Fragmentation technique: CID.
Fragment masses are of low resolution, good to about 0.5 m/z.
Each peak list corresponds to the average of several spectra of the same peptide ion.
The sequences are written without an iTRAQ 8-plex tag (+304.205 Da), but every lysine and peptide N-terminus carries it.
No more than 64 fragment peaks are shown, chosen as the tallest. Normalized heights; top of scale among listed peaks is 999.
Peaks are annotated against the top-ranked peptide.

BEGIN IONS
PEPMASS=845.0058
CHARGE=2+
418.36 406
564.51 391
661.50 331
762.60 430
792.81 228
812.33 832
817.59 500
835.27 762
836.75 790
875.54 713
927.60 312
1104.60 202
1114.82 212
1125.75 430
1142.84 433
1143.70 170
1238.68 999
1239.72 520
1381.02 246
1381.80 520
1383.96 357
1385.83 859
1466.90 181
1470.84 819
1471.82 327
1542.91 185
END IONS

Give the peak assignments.
- y2 +IK, 564.51
- y5 +ISY, 927.60
- y7 +NT, 1142.84
- b1 +L, 418.36
- b3 +EN, 661.50
- b4 +T, 762.60
- b5 +I, 875.54
- b7 +SY, 1125.75
- b8 +I, 1238.68
- y7 isotope, 1143.70
- b8 isotope, 1239.72

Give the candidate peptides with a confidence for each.
LENTISYIK - very high